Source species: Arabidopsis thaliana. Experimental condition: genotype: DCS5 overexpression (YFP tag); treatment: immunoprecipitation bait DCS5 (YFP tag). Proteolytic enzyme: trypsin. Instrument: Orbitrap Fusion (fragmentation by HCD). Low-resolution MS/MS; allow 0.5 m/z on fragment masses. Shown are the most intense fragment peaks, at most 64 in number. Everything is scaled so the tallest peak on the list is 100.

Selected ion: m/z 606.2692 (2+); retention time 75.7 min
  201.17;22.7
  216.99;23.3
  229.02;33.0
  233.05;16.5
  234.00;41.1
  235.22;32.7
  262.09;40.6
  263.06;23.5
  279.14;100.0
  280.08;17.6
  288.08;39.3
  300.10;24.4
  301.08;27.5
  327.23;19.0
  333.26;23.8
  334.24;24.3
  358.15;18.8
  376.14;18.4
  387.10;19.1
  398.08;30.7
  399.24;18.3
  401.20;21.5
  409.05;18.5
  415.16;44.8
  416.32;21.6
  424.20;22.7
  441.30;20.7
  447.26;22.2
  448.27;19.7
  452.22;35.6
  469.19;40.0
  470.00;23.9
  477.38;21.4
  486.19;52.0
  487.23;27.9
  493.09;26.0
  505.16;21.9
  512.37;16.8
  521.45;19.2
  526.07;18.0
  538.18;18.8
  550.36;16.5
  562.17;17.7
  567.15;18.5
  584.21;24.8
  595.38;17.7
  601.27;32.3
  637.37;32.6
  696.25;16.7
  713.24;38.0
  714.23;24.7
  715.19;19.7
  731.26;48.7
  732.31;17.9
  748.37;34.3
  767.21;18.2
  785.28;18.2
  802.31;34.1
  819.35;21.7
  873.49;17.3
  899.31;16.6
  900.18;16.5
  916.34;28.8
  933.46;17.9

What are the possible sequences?
DANNADFANFL 99%

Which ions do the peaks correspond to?
y2	279.14
b5	486.19
b7-NH3	731.26
b4	415.16
b5-NH3	469.19
b7	748.37
b8-NH3	802.31
b6	601.27
b4-NH3	398.08
b9-NH3	916.34
b3	301.08
b6-NH3	584.21
y4-NH3	447.26
b8	819.35
a4	387.10
b9	933.46
b7-NH3 isotope	732.31